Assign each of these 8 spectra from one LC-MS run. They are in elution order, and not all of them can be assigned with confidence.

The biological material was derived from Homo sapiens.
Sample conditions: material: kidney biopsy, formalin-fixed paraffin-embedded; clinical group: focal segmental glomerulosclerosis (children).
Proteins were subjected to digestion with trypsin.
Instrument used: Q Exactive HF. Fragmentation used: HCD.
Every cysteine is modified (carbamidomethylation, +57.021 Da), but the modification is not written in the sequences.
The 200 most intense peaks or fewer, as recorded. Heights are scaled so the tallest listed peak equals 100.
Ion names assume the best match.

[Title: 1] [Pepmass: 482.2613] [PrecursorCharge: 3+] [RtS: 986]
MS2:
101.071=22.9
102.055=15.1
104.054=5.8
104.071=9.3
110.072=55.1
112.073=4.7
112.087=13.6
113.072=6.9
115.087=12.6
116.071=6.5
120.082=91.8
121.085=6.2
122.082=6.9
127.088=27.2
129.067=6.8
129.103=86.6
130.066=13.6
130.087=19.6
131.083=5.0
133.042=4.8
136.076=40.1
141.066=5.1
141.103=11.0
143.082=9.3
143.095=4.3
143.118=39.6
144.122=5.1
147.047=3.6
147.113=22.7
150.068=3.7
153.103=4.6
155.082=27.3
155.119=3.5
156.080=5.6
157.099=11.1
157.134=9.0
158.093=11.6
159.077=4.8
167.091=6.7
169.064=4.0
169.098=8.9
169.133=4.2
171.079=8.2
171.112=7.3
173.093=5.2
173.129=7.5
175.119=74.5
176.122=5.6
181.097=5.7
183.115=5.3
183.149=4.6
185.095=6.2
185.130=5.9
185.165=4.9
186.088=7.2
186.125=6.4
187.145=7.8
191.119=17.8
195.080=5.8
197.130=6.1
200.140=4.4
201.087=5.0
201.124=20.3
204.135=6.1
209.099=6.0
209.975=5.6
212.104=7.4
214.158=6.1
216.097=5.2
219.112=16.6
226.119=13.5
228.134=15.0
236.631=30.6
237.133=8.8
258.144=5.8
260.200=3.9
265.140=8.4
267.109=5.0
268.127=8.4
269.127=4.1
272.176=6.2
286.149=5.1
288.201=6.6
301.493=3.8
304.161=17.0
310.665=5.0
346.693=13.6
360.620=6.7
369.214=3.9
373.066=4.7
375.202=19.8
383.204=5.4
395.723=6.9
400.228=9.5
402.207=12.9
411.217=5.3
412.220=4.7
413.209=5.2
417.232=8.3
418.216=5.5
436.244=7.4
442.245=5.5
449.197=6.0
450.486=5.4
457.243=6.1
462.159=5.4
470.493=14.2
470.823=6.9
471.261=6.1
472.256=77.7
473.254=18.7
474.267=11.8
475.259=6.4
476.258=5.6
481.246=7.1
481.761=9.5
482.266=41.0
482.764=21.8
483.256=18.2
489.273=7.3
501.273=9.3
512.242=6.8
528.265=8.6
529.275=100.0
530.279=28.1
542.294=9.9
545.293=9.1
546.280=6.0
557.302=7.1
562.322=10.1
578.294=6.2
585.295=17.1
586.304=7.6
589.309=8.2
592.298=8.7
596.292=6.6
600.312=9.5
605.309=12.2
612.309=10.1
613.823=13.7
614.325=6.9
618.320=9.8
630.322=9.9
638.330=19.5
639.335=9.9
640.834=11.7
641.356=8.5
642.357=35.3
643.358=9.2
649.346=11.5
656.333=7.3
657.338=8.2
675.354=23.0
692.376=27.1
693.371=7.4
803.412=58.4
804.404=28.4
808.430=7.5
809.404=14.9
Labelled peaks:
mz,ion
101.071,imm(Q)
102.055,imm(E)
112.087,imm(R-NH3)
115.087,int(AA-CO)
120.082,imm(F)
121.085,imm(F) M+1
127.088,int(GP-CO)
141.103,int(PA-CO)
143.082,int(AA)
143.118,int(LG-CO)
144.122,int(LG-CO) M+1
155.082,int(GP)
158.093,y1-NH3
169.098,int(PA)
171.112,int(LG)
173.093,int(AE-CO)
175.119,y1
176.122,y1 M+1
186.088,int(GQ)
191.119,a2
200.140,int(K[+14.0157]G)
201.087,int(AE)
219.112,b2
226.119,int(GPA)
236.631,y4++
237.133,y4++ M+1
265.140,y5++
286.149,y2-H2O
304.161,y2
375.202,y3
402.207,b8++
472.256,y4
489.273,b5
512.242,y5-NH3
529.275,y5
530.279,y5 M+1
600.312,b6-H2O
605.309,y12-NH3++
613.823,y12++
614.325,y12++ M+1
618.320,b6
640.834,y13-NH3++
642.357,y6
643.358,y6 M+1
649.346,y13++
657.338,b7-H2O
675.354,b7
803.412,b8
Shortlist:
1) FAAK[+14.0157]GEGQLGPAER 65%
2) FAAKGE[+14.0157]GQLGPAER 20%
3) anything else 15%
These differ only in where the modification sits.
From protein: Elongation factor 2 (EEF2, P13639) | Protein's organism: Homo sapiens | Measured neutral mass: 1443.762 Da

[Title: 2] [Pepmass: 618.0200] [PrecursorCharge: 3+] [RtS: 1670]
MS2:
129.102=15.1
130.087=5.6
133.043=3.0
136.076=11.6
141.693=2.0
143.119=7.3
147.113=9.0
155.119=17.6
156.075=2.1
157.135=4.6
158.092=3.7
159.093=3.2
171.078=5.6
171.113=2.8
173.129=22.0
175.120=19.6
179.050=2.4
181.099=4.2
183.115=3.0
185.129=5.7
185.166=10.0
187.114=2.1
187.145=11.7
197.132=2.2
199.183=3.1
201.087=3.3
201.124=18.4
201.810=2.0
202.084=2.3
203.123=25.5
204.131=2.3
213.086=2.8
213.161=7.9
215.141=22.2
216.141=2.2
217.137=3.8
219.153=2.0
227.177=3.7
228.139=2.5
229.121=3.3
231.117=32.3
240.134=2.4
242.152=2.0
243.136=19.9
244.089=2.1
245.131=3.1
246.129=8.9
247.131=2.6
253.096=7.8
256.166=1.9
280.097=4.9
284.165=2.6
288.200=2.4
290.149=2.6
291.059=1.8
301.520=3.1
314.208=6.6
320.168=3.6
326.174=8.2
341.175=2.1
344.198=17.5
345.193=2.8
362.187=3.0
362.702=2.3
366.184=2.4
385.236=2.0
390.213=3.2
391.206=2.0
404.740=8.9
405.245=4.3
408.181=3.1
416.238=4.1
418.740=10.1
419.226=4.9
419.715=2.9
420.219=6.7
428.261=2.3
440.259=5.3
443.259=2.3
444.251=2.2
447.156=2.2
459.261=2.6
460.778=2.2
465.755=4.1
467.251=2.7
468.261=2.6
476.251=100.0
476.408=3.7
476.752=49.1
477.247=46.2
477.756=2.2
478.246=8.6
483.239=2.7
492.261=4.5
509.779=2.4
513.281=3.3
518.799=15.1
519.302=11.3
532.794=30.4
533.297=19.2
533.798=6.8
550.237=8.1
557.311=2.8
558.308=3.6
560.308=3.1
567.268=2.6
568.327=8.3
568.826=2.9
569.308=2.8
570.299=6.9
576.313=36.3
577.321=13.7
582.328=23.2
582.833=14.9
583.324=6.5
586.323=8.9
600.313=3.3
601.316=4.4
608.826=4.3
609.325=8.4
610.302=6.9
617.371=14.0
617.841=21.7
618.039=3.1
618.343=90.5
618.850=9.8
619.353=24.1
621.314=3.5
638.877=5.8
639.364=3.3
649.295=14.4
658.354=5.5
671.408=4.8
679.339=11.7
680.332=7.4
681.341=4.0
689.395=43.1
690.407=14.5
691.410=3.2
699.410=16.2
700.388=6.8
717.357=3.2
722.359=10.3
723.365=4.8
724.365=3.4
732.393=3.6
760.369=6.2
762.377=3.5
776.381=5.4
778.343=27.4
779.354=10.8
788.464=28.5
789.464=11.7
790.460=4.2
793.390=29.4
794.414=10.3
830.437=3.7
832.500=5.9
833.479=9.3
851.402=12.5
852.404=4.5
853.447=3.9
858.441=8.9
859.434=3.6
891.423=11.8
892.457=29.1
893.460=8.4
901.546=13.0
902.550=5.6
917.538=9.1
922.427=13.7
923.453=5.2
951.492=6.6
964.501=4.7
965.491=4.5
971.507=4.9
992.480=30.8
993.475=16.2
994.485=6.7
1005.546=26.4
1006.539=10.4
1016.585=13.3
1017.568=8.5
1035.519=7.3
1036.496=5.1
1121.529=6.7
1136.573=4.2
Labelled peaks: nothing assigned
Shortlist: no reliable match
Measured neutral mass: 1851.038 Da

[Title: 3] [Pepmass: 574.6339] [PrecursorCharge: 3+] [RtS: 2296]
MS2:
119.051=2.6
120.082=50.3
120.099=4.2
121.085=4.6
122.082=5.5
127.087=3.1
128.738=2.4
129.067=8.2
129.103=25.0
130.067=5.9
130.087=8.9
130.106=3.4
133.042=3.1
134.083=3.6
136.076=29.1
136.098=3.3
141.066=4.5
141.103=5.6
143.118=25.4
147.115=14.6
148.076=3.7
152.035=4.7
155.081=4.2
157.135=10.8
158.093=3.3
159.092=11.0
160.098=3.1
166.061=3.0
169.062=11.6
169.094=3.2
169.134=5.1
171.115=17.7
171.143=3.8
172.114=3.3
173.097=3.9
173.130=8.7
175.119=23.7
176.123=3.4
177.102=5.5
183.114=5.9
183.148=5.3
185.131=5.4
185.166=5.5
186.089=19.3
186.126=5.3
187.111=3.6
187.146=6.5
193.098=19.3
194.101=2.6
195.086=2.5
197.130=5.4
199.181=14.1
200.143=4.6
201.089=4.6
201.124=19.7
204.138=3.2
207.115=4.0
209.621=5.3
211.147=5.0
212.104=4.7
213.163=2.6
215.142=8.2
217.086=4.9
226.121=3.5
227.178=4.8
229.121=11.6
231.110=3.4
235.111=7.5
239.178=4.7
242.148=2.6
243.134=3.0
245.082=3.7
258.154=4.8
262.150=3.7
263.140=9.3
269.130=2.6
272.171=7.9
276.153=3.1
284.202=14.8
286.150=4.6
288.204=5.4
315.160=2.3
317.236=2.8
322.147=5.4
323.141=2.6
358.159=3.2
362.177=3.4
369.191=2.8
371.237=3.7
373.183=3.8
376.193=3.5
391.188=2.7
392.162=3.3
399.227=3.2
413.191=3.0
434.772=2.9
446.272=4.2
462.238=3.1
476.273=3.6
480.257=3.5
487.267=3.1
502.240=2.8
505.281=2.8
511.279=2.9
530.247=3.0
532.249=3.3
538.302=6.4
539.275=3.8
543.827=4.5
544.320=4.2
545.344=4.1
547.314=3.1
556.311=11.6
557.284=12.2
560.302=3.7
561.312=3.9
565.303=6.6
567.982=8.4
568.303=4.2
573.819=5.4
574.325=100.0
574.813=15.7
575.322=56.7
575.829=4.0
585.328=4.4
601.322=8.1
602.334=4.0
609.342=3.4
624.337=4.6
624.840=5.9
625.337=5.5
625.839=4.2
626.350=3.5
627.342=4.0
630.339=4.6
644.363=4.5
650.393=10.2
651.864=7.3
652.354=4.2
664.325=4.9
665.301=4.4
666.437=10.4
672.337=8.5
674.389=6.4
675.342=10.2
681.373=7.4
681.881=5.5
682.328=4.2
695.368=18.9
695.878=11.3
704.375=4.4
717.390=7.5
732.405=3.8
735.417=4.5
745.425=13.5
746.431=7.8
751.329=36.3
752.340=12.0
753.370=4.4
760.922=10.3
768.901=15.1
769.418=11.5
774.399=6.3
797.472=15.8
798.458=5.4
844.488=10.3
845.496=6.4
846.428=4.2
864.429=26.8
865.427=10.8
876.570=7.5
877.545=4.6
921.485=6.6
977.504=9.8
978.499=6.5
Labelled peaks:
mz,ion
120.082,imm(F)
121.085,imm(F) M+1
158.093,a2
169.062,b2-NH3
175.119,y1
176.123,y1 M+1
186.089,b2
317.236,y2
446.272,y3
545.344,y4
601.322,y10++
674.389,y5
695.368,y12++
745.425,y6
746.431,y6 M+1
768.901,y13++
774.399,b14++
844.488,y7
845.496,y7 M+1
Shortlist:
1) GQFSTDELVAEVEK[+14.0157]R 70%
2) GQFSTDELVAEVE[+14.0157]KR 20%
These differ only in where the modification sits.
Measured neutral mass: 1720.880 Da

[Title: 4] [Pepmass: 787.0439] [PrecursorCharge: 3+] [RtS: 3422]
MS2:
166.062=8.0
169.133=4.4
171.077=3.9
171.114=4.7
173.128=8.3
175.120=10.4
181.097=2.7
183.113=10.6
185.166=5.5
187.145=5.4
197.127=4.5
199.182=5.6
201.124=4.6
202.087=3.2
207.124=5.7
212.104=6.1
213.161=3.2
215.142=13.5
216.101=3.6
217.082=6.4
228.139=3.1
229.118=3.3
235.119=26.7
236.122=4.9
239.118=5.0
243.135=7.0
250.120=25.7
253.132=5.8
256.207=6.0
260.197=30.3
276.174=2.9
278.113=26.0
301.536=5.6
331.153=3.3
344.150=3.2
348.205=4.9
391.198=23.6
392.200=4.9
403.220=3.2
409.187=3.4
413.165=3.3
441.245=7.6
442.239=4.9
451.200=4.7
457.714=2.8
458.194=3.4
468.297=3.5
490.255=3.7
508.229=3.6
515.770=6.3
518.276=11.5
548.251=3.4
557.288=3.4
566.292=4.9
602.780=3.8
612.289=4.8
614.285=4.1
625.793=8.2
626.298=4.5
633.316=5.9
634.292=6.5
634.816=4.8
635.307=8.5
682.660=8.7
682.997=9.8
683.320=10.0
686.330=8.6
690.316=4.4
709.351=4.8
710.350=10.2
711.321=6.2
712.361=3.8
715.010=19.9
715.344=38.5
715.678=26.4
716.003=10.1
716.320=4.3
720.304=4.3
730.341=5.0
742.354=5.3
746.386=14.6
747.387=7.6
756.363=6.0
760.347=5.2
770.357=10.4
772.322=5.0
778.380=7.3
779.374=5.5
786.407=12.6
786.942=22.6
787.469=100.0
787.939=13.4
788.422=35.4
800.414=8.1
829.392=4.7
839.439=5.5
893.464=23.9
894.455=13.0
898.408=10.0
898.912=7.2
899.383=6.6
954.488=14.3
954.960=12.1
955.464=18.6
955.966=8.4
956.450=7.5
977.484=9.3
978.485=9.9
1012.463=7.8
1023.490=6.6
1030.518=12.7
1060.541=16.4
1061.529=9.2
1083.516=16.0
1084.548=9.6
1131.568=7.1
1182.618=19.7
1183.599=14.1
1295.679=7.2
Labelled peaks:
mz,ion
217.082,b2
260.197,y2
451.200,b4
515.770,y8++
518.276,y4
557.288,y9-H2O++
566.292,y9++
633.316,y5
682.660,y16+++
682.997,y16+++ M+1
715.010,y17+++
715.344,y17+++ M+1
715.678,y17+++ M+2
746.386,y6
747.387,y6 M+1
893.464,y7
898.408,y14++
898.912,y14++ M+1
954.960,y15++
955.464,y15++ M+1
955.966,y15++ M+2
1023.490,y16++
1030.518,y8
1131.568,y9
Shortlist:
1) TDPHLCDFLETHFLDEEVK[+14.0157] 30%
2) anything else 70%
Measured neutral mass: 2358.110 Da

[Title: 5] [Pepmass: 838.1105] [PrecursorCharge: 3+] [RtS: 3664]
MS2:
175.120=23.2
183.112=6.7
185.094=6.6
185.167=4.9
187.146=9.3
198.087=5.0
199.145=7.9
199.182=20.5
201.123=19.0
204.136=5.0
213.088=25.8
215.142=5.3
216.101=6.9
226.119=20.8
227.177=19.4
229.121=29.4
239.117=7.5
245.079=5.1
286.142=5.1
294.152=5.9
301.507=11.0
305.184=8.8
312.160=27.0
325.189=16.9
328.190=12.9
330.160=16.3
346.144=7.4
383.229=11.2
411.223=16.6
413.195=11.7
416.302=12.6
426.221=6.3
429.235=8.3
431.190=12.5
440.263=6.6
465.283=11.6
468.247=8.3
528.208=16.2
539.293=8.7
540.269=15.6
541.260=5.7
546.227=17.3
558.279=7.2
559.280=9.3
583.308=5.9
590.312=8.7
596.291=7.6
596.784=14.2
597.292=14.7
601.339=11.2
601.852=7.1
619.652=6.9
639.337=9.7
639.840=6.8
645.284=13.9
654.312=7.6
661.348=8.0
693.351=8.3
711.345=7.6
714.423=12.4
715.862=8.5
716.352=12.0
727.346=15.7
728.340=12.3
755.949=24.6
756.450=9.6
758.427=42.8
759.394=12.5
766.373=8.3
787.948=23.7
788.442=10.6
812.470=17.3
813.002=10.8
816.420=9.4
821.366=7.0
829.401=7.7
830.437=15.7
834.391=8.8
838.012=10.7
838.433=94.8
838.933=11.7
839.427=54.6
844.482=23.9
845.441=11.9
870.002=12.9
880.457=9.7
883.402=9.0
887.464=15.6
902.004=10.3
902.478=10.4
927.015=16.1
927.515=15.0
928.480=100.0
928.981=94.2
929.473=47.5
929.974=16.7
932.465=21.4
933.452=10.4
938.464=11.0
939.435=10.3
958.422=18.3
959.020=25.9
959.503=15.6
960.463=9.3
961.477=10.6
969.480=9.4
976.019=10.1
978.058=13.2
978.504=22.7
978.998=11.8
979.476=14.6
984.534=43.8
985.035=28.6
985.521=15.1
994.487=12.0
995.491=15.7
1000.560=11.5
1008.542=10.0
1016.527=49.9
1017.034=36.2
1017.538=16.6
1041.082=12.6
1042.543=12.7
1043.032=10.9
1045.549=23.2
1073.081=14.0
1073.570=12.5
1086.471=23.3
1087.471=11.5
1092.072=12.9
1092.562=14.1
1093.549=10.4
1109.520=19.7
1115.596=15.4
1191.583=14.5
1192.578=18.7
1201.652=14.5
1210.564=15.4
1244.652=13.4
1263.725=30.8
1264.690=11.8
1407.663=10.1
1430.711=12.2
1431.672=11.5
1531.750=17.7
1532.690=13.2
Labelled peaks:
mz,ion
175.120,y1
213.088,b2-H2O
286.142,int(DIG)
312.160,b3-H2O
325.189,int(VPQ)
330.160,b3
411.223,b4-H2O
416.302,y3
429.235,b4
540.269,b5-H2O
558.279,b5
639.337,b6-H2O
715.862,y12++
812.470,y7-H2O
928.480,y16++
928.981,y16++ M+1
1000.560,y9
1042.543,y18++
1092.072,y19++
1115.596,y10
1244.652,y11
1430.711,y12
1531.750,y13
Shortlist:
1) ETVVEVPQVTWEDIGGLEDVK[+14.0157]R 35%
2) anything else 65%
Measured neutral mass: 2511.310 Da

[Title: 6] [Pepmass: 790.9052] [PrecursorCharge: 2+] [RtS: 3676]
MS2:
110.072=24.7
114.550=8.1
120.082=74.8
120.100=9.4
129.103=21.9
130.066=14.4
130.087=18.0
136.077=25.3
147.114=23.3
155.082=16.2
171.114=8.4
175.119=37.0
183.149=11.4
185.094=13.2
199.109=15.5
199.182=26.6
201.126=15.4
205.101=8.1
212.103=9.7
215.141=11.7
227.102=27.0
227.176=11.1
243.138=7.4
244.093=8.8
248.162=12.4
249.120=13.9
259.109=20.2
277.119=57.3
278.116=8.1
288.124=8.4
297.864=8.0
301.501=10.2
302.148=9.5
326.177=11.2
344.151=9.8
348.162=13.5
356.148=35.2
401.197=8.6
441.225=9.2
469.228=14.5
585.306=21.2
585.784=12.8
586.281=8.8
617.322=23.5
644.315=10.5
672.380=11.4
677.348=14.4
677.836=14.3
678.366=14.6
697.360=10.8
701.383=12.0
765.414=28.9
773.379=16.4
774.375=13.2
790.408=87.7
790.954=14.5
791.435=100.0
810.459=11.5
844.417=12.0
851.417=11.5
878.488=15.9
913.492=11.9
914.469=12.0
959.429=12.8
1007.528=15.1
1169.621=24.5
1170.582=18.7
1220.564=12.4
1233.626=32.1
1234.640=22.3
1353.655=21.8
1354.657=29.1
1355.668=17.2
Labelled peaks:
mz,ion
120.082,imm(F)
129.103,y1-H2O
130.087,y1-NH3
147.114,y1
248.162,y2
249.120,a2
259.109,b2-H2O
277.119,b2
348.162,b3
356.148,int(PEE)
469.228,int(PEEI)
617.322,y11++
765.414,y7
878.488,y8
1007.528,y9
1220.564,b11
1233.626,y11
Shortlist:
1) [+27.9949]-TFAPEEISAM[+15.9949]VLTK 85%
2) anything else 15%
Molecular formula: C70H113N15O24S | From protein: Endoplasmic reticulum chaperone BiP (HSPA5, P11021) | Protein's organism: Homo sapiens | Measured neutral mass: 1579.796 Da

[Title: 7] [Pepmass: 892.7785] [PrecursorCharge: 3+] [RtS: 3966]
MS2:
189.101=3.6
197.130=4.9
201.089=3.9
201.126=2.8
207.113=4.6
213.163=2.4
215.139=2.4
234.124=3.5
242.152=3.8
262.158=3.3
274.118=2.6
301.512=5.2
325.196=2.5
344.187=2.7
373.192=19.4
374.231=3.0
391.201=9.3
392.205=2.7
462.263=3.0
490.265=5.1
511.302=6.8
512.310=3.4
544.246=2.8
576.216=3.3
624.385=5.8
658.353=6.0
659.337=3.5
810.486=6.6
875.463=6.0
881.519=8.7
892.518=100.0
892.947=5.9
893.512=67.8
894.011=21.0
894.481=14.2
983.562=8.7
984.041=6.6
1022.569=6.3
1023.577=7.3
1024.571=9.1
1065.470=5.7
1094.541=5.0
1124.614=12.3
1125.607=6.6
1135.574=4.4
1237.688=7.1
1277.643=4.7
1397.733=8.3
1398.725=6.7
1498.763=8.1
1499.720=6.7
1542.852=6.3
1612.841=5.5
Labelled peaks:
mz,ion
373.192,b3-H2O
391.201,b3
392.205,b3 M+1
490.265,b4
511.302,y4
512.310,y4 M+1
624.385,y5
810.486,y7
881.519,y8
1065.470,b9
1124.614,y10
1125.607,y10 M+1
1237.688,y11
1397.733,y12
1398.725,y12 M+1
1498.763,y13
Shortlist:
1) [+27.9949]-FSKVEDMAELTCLNEASVLHNLK 50%
2) FSK[+27.9949]VEDMAELTCLNEASVLHNLK 40%
3) anything else 10%
These differ only in where the modification sits.
Measured neutral mass: 2675.314 Da

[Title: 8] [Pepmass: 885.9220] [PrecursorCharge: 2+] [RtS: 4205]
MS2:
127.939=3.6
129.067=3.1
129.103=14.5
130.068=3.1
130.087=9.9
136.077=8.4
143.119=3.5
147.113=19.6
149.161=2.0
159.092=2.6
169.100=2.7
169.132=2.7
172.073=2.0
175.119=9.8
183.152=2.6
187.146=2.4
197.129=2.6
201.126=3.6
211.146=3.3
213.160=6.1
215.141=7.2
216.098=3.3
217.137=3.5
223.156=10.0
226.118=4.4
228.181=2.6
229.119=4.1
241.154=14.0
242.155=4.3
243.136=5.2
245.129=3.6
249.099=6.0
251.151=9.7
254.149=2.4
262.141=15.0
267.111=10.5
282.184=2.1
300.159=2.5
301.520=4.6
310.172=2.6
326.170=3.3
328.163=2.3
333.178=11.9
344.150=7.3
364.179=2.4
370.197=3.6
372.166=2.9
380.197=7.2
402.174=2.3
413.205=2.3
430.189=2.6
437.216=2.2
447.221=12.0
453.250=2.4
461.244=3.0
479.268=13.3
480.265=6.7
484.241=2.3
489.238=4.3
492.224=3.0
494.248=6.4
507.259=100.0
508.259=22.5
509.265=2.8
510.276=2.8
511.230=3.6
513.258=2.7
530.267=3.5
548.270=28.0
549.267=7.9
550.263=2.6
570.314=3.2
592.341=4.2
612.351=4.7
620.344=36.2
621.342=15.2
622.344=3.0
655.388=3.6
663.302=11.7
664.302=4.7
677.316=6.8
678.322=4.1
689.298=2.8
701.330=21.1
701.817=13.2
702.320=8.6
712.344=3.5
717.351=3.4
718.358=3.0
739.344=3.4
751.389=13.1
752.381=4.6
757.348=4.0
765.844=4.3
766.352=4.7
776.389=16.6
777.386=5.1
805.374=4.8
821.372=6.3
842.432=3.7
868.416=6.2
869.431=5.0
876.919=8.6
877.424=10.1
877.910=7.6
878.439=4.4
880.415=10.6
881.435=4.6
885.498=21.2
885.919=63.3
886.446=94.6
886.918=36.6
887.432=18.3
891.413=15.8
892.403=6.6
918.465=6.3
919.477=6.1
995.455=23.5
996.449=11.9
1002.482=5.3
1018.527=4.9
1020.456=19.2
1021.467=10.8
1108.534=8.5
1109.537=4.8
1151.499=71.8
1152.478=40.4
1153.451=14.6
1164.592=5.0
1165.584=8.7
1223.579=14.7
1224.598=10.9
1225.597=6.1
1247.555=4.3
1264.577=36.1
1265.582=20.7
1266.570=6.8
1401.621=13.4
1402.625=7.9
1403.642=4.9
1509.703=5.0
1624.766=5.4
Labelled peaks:
mz,ion
129.103,y1-H2O
130.087,y1-NH3
147.113,y1
201.126,int(DL-CO)
213.160,a2
215.141,int(IE-CO)
216.098,int(TN)
223.156,int(HI-CO)
229.119,int(DL)
241.154,b2
242.155,b2 M+1
243.136,int(IE)
249.099,int(EH-H2O)
251.151,int(HI)
262.141,y2
267.111,int(EH)
333.178,y3
344.150,int(DLD)
370.197,b3
380.197,int(IEH)
430.189,y4-NH3
447.221,y4
489.238,b4-H2O
507.259,b4
508.259,b4 M+1
509.265,b4 M+2
530.267,y5-H2O
548.270,y5
620.344,b5
621.342,b5 M+1
622.344,b5 M+2
663.302,y6
664.302,y6 M+1
701.330,y12++
751.389,b6
765.844,y13++
766.352,y13++ M+1
776.389,y7
777.386,y7 M+1
876.919,precursor-H2O++
877.424,precursor-H2O++ M+1
880.415,b7
885.919,precursor++
891.413,y8
995.455,b8
1020.456,y9
1021.467,y9 M+1
1108.534,b9
1109.537,b9 M+1
1151.499,y10
1223.579,b10
1247.555,y11-NH3
1264.577,y11
1265.582,y11 M+1
1401.621,y12
1402.625,y12 M+1
1509.703,b13
Shortlist:
1) [+27.9949]-VIEHIMEDLDTNADK 90%
Molecular formula: C74H119N19O29S | From protein: Protein S100-A9 (S100A9, P06702) | Protein's organism: Homo sapiens | Measured neutral mass: 1769.829 Da